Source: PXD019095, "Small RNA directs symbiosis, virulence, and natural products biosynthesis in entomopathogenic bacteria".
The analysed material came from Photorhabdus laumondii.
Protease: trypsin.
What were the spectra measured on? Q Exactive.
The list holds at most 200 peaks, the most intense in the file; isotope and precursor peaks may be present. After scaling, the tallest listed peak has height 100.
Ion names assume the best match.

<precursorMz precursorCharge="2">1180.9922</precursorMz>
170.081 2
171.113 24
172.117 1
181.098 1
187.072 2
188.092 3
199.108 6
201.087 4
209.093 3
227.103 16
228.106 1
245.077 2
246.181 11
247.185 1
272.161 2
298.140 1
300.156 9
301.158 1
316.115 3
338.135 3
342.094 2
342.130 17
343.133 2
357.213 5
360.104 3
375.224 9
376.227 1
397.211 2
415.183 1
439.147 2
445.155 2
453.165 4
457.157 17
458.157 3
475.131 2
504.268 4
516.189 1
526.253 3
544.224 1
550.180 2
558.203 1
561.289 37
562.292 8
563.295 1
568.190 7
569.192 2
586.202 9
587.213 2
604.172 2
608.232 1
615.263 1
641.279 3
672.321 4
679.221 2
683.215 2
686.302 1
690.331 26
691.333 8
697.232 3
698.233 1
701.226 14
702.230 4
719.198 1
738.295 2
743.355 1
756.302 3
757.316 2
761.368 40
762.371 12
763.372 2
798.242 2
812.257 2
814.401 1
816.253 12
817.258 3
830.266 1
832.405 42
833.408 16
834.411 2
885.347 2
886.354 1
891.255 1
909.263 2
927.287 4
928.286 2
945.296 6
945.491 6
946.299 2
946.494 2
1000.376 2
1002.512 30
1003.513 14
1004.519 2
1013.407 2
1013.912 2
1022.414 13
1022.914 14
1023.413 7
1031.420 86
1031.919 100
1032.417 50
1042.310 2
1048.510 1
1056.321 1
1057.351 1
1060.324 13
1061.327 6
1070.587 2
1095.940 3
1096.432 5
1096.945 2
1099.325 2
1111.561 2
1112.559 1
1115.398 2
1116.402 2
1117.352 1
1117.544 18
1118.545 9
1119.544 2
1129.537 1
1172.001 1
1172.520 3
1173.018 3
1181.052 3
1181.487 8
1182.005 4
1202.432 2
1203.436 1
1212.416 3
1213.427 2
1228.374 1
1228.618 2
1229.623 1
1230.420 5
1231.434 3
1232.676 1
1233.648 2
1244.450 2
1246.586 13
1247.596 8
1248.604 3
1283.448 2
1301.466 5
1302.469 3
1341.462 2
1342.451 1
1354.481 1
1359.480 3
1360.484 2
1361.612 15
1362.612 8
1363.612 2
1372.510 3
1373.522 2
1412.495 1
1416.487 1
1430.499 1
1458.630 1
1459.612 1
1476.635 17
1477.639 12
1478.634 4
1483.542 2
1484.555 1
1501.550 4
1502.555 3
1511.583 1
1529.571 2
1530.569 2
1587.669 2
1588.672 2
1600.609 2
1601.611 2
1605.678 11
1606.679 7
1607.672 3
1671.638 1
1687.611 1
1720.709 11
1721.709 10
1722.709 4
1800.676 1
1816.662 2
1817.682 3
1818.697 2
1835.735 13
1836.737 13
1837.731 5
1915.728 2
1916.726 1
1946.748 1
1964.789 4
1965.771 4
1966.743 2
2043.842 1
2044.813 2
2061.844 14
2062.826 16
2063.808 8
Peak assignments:
ion	m/z
y_2 +VK	246.181
y_3 +E	375.224
y_4 +E	504.268
y_5 +G	561.289
y_6 +E	690.331
y_7 +A	761.368
y_8 +A	832.405
y_9 +L	945.491
y_10 +G	1002.512
y_11 +D	1117.544
y_12 +E	1246.586
y_13 +D	1361.612
y_14 +D	1476.635
y_15 +E	1605.678
y_16 +D	1720.709
y_17 +D	1835.735
y_18 +E	1964.789
y_19 +P	2061.844
y_19²⁺	1031.420
y_20²⁺ +E	1095.940
b_2 +VA	171.113
b_3 +E	300.156
b_4 +P	397.211
b_5 +E	526.253
b_6 +D	641.279
b_7 +D	756.302
b_8 +E	885.347
b_9 +D	1000.376
b_10 +D	1115.398
b_11 +E	1244.450
b_12 +D	1359.480
b_13 +G	1416.487
b_14 +L	1529.571
b_15 +A	1600.609
y_3-H2O	357.213
y_6-H2O	672.321
y_7-H2O	743.355
y_8-H2O	814.401
y_14-H2O	1458.630
y_14-NH3	1459.612
y_15-H2O	1587.669
y_19-NH3	2044.813
y_19-H2O²⁺	1022.414
b_7-H2O	738.295
b_12-H2O	1341.462
a_3	272.161
EG internal	187.072
EP-CO internal	199.108
AE internal	201.087
EP-H2O internal	209.093
EP internal	227.103
ED internal	245.077
AEP internal	298.140
EGE internal	316.115
EDD-H2O internal	342.094
PED internal	342.130
EDD internal	360.104
EDGL internal	415.183
EGEE internal	445.155
PEDD internal	457.157
DDED internal	475.131
PEDDE internal	586.202
PEDDED internal	701.226
b_2+i	172.117
EP internal+i	228.106
y_2+i	247.185
b_3+i	301.158
PED internal+i	343.133
y_3+i	376.227
PEDD internal+i	458.157
y_5+i	562.292
y_5+2i	563.295
PEDDE internal+i	587.213
y_6+i	691.333
PEDDED internal+i	702.230
b_7+i	757.316
y_7+i	762.371
y_7+2i	763.372
y_8+i	833.408
y_8+2i	834.411
b_8+i	886.354
y_9+i	946.494
y_10+i	1003.513
y_10+2i	1004.519
y_19-H2O²⁺+i	1022.914
y_19-H2O²⁺+2i	1023.413
y_19²⁺+i	1031.919
y_19²⁺+2i	1032.417
y_20²⁺+i	1096.432
y_20²⁺+2i	1096.945
b_10+i	1116.402
y_11+i	1118.545
y_11+2i	1119.544
y_12+i	1247.596
y_12+2i	1248.604
b_12-H2O+i	1342.451
b_12+i	1360.484
y_13+i	1362.612
y_13+2i	1363.612
y_14+i	1477.639
y_14+2i	1478.634
b_14+i	1530.569
y_15-H2O+i	1588.672
b_15+i	1601.611
y_15+i	1606.679
y_15+2i	1607.672
y_16+i	1721.709
y_16+2i	1722.709
y_17+i	1836.737
y_17+2i	1837.731
y_18+i	1965.771
y_18+2i	1966.743
y_19+i	2062.826
y_19+2i	2063.808
Match: VAEPEDDEDDEDGLAAEGEEVK - 0.99
Modifications: none | Formula: C95H145N23O47 | Intensity explained: 83% | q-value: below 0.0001 | Organism: Photorhabdus laumondii | Neutral mass: 2359.970 Da | Order not fixed by the main ion series: V1-A2, V21-K22